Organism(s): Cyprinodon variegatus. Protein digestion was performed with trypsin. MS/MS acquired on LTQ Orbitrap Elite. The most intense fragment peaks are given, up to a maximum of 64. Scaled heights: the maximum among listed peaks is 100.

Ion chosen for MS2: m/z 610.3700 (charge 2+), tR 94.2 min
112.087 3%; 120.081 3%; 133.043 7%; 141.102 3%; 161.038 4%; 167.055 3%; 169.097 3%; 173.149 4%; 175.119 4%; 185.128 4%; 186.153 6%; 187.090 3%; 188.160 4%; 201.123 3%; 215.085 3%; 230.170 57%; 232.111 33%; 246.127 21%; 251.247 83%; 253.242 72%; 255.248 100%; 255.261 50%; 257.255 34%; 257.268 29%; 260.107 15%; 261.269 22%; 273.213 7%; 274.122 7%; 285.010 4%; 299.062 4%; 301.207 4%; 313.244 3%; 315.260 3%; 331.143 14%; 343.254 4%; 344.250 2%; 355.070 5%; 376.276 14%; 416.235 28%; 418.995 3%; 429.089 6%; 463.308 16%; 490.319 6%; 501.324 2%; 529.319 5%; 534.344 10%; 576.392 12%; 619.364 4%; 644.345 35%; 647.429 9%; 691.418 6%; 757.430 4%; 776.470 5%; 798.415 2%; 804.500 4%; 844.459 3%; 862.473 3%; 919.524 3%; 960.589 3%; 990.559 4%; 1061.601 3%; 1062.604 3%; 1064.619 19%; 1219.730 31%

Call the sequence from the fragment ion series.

The precursor appears at m/z 610.3700 with charge 2+; its neutral mass is 1218.725 Da.

The y-ion series, read from the C-terminus, with a start of 19.018 (water plus a proton):
y1 376.276: +357.258 = K(+229.16)
y2 463.308: +87.032 = S
y3 576.392: +113.084 = L/I
y4 691.418: +115.026 = D
y5 804.500: +113.082 = L/I
y6 919.524: +115.024 = D
Delta mass, final y ion to intact peptide (MH+): 300.21 = A with the terminal +229.16

Beginning at a proton (1.007), read the b ions from the N-terminus:
b1 301.207: +300.200 = A with the terminal +229.16
b2 416.235: +115.028 = D
b3 529.319: +113.084 = L/I
b4 644.345: +115.026 = D
b5 757.430: +113.085 = L/I
b6 844.459: +87.029 = S
The gap from the last b ion to the whole peptide (MH+, less water) is 357.26, which corresponds to K(+229.16)

The matched peptide is (+229.16)-ADIDLSK(+229.16), calculated mass 1218.723 Da. Telling L from I takes more than these masses.

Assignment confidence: 0.99
Peak annotations:
230.170,tag ion
273.213,a1
301.207,b1
376.276,y1
416.235,b2
463.308,y2
501.324,a3
529.319,b3
576.392,y3
644.345,b4
691.418,y4
757.430,b5
804.500,y5
844.459,b6
919.524,y6
1219.730,precursor